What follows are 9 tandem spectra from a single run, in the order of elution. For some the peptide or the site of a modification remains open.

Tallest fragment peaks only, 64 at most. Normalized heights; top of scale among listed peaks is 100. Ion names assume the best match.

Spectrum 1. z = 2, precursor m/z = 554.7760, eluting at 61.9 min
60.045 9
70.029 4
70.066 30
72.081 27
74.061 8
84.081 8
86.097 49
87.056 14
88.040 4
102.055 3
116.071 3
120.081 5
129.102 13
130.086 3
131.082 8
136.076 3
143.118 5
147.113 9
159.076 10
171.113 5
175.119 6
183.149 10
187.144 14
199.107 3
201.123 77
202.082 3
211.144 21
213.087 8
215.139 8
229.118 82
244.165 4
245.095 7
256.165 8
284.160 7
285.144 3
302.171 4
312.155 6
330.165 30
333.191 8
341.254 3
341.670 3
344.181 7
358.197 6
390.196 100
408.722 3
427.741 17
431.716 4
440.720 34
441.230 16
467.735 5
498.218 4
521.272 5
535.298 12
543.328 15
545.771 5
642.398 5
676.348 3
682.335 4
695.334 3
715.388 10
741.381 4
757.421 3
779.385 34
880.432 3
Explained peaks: 175.119 y1+ +R, 535.298 y5+, 682.335 y6+ +M[+15.9949], 341.670 y6++, 779.385 y7+ +P, 390.196 y7++, 880.432 y8+ +T, 440.720 y8++, 229.118 b2+ +DI, 330.165 b3+ +T, 715.388 y7-CH4SO+, 358.197 y7-CH4SO++, 408.722 y8-CH4SO++, 431.716 y8-H2O++, 312.155 b3-H2O+, 88.040 a1+, 201.123 a2+, 302.171 a3+, 545.771 p-H2O++, 171.113 internal TP-CO, 187.144 internal IT-CO, 199.107 internal TP, 215.139 internal IT, 245.095 internal PM[+15.9949], 70.066 immonium P, 72.081 immonium V, 74.061 immonium T, 86.097 immonium L/I, 120.081 immonium F
Match: DITPM[+15.9949]GGFVR
Estimated probability: 0.99
Calculated monoisotopic mass: 1107.5383 Da | Bonds covered: 5 of 9 | Protein: Large subunit ribosomal protein L3 (CNAG_01884, J9VXE8)

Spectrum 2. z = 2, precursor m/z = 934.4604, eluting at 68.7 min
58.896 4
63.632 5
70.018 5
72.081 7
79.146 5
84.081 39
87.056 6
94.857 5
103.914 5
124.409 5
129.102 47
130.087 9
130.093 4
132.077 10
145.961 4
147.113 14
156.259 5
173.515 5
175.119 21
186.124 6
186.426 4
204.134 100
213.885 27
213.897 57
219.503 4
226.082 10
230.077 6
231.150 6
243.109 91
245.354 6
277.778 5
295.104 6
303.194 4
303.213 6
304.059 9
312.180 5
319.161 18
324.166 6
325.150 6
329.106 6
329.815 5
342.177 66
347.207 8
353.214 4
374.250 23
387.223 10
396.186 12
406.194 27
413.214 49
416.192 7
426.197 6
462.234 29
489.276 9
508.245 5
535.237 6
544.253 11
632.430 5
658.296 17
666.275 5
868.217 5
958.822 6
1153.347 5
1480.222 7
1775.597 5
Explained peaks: 175.119 y1+ +R, 303.213 y2+ +K, 374.250 y3+ +A, 489.276 y4+ +D, 243.109 b2+ +NQ, 342.177 b3+ +V, 413.214 b4+ +A, 544.253 b5+ +M, 658.296 b6+ +N, 226.082 b2-NH3+, 324.166 b3-H2O+, 325.150 b3-NH3+, 396.186 b4-NH3+, 87.056 a1+, 416.192 internal VAMN, 462.234 internal NTVF, 72.081 immonium V, 84.081 immonium K-NH3
Match: NQVAMNPYNTVFDAKR
Estimated probability: 0.99
Calculated monoisotopic mass: 1866.9047 Da | Bonds covered: 9 of 15

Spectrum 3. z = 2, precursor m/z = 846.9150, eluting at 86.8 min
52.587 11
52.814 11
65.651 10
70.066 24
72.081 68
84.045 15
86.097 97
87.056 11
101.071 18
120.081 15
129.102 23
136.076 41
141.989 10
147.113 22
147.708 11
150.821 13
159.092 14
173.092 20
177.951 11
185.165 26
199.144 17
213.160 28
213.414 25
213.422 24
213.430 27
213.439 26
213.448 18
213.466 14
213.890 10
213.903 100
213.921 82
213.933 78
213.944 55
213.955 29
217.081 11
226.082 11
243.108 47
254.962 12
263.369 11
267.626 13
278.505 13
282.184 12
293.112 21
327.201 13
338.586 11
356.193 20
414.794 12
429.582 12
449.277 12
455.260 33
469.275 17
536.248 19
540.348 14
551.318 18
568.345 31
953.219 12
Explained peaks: 147.113 y1+ +K, 536.248 y5+, 213.160 b2+ +VL, 327.201 b3+ +N, 455.260 b4+ +Q, 568.345 b5+ +I, 129.102 y1-H2O+, 551.318 b5-NH3+, 185.165 a2+, 540.348 a5+, 356.193 internal LNQ, 469.275 internal LNQI, 72.081 immonium V, 84.045 immonium E-H2O, 86.097 immonium L/I, 87.056 immonium N, 101.071 immonium Q
Match: VLNQILTEMDGM[+15.9949]NAK
Estimated probability: 0.85
Calculated monoisotopic mass: 1691.8222 Da | Bonds covered: 6 of 14 | Protein: Transitional endoplasmic reticulum ATPase (CNAG_04851, J9VXL1)

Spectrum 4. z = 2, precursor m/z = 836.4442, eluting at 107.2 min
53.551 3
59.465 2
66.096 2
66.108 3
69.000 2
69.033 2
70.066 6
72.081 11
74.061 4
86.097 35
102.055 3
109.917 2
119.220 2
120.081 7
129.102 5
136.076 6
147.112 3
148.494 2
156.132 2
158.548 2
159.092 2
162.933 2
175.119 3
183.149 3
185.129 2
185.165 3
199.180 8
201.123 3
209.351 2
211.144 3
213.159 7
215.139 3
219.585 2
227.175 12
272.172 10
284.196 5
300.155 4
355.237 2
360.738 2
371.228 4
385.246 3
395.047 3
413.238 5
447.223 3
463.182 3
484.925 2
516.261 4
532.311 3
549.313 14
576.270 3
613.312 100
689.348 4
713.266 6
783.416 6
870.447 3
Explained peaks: 175.119 y1+ +R, 272.172 y2+ +P, 516.261 y4+ +PM[+15.9949], 613.312 y5+ +P, 783.416 y7+ +GI, 870.447 y8+ +S, 227.175 b2+ +LL, 284.196 b3+ +G, 413.238 b4+ +E, 689.348 b6+ +FE, 549.313 y5-CH4SO+, 199.180 a2+, 385.246 a4+, 183.149 internal IP-CO, 201.123 internal LS, 211.144 internal IP, 300.155 internal LGE, 371.228 internal LSGI, 447.223 internal LGEF, 463.182 internal GEFE, 70.066 immonium P, 86.097 immonium L/I, 102.055 immonium E, 120.081 immonium F
Match: LLGEFELSGIPPM[+15.9949]PR
Estimated probability: 0.99
Calculated monoisotopic mass: 1670.8702 Da | Bonds covered: 10 of 14 | Protein: non-chaperonin molecular chaperone ATPase (CNAG_00334, J9VEL7)

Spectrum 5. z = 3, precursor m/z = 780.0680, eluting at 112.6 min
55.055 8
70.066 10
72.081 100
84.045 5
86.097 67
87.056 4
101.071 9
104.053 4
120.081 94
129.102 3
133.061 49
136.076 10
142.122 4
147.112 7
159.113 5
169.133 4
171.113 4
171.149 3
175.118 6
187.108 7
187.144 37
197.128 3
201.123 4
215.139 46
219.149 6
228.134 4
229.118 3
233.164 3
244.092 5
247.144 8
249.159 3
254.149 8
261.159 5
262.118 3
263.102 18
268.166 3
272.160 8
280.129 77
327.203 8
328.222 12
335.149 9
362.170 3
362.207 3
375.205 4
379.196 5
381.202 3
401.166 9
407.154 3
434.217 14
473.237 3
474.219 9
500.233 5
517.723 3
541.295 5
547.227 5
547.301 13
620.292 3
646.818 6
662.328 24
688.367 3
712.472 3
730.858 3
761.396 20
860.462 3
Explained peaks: 175.118 y1+ +R, 335.149 y2+ +C[+57.0215], 434.217 y3+ +V, 547.301 y4+ +L, 662.328 y5+ +D, 761.396 y6+ +V, 381.202 y6++, 860.462 y7+ +V, 215.139 b2+ +LT, 272.160 b3+ +G, 646.818 b12++, 197.128 b2-H2O+, 254.149 b3-H2O+, 730.858 b14-H2O++, 187.144 a2+, 159.113 internal VS-CO, 187.108 internal VS, 201.123 internal DL-CO, 229.118 internal DL, 401.166 internal PTSD, 500.233 internal PTSDV, 70.066 immonium P, 72.081 immonium V, 86.097 immonium L/I, 104.053 immonium M, 120.081 immonium F
Match: LTGMSFRVPTSDVSVVDLVC[+57.0215]R
Estimated probability: 0.99
Calculated monoisotopic mass: 2337.1821 Da | Bonds covered: 10 of 20 | Protein: Glyceraldehyde-3-phosphate dehydrogenase (CNAG_06699, J9VRH1)

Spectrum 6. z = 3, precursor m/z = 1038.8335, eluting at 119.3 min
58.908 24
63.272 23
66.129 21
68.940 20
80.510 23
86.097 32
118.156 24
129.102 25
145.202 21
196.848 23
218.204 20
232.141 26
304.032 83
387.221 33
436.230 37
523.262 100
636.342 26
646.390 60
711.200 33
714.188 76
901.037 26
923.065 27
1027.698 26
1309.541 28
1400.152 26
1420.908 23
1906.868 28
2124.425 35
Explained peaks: 232.141 y2+ +GR, 436.230 y4+ +GF, 523.262 y5+ +S, 636.342 y6+ +I, 646.390 b6+, 86.097 immonium L/I
Match: KVTAFVPNDGC[+57.0215]LNFTDENDEVLISGFGR
Estimated probability: 0.60

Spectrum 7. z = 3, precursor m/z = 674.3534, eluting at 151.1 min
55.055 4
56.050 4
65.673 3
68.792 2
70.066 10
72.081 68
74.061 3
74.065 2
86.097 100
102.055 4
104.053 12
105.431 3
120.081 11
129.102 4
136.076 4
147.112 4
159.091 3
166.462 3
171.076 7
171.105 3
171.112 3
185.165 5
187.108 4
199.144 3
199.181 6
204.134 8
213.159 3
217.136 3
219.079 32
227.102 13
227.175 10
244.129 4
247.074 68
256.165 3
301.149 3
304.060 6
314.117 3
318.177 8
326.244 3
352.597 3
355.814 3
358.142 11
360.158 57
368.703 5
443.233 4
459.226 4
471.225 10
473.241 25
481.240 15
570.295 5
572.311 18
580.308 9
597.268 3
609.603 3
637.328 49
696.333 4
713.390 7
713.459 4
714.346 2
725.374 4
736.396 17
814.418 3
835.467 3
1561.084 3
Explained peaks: 147.112 y1+ +K, 74.061 y1++, 204.134 y2+ +G, 318.177 y3+ +N, 481.240 y4+ +Y, 580.308 y5+ +V, 637.328 y6+ +G, 736.396 y7+ +V, 368.703 y7++, 835.467 y8+ +V, 725.374 y14++, 247.074 b2+ +DM, 360.158 b3+ +I, 473.241 b4+ +I, 572.311 b5+ +V, 129.102 y1-H2O+, 187.108 y2-NH3+, 301.149 y3-NH3+, 219.079 a2+, 171.112 internal IG, 185.165 internal IV-CO, 199.144 internal VV, 199.181 internal II-CO, 213.159 internal IV, 227.102 internal PE, 227.175 internal II, 244.129 internal GSV, 256.165 internal VVG, 326.244 internal IIV, 358.142 internal PEM, 471.225 internal PEMI, 70.066 immonium P, 72.081 immonium V, 86.097 immonium L/I, 102.055 immonium E, 104.053 immonium M, 136.076 immonium Y
Match: DMIIVPEMIGSVVGVYNGK
Estimated probability: 0.99
Calculated monoisotopic mass: 2020.0373 Da | Bonds covered: 12 of 18 | Protein: Small subunit ribosomal protein S15 (CNAG_06633, J9VNW6)

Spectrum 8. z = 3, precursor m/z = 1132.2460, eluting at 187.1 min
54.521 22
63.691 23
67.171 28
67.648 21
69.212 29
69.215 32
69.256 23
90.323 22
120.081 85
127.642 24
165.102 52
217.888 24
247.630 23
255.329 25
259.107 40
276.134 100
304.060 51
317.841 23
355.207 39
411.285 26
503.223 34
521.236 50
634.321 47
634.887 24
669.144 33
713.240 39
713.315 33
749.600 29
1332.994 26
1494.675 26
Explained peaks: 355.207 y3+ +HAK, 276.134 b2+ +FQ, 521.236 b5+ +SSA, 634.321 b6+ +I, 259.107 b2-NH3+, 503.223 b5-H2O+, 120.081 immonium F
Match: FQSSAIGALQEASEAYLVSLFEDTNLAAIHAK
Estimated probability: 0.60

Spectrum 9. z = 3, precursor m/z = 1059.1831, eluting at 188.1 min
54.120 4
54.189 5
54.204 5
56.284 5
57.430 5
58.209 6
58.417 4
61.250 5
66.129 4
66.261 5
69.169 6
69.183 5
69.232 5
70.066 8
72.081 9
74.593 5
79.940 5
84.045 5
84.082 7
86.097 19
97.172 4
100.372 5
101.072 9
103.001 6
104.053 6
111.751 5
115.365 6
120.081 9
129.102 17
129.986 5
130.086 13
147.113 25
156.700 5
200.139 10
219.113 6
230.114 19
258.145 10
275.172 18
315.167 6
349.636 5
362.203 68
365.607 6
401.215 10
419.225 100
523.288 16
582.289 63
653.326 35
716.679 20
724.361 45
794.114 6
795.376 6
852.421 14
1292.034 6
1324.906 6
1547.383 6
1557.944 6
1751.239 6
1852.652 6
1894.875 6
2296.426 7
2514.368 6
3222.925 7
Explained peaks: 147.113 y1+ +K, 275.172 y2+ +Q, 362.203 y3+ +S, 419.225 y4+ +G, 582.289 y5+ +Y, 653.326 y6+ +A, 724.361 y7+ +A, 852.421 y8+ +Q, 200.139 b2+ +AK, 315.167 b3+ +D, 129.102 y1-H2O+, 130.086 y1-NH3+, 258.145 y2-NH3+, 401.215 y4-H2O+, 219.113 internal FA, 72.081 immonium V, 84.045 immonium E-H2O, 84.082 immonium K-NH3, 86.097 immonium L/I, 101.072 immonium Q, 104.053 immonium M, 120.081 immonium F
Match: AKDGAGSATLSMAQAGAEFAEFVLQAAYGSQK
Estimated probability: 0.90
Calculated monoisotopic mass: 3174.5292 Da | Bonds covered: 10 of 31 | Protein: malate dehydrogenase (CNAG_03266, J9VPV1)

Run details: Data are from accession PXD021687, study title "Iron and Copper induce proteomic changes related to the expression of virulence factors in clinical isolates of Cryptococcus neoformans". The sample analysed here came from Cryptococcus neoformans VNI. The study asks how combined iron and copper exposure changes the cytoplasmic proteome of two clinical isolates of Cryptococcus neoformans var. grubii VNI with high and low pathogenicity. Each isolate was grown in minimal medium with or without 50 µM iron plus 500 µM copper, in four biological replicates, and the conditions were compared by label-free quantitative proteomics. Sample details: strain: clinical isolate 2807 (VNI); material: cytoplasmic protein extract of yeast cells; medium: minimal medium. enzyme=trypsin. Spectrometer: Q Exactive HF.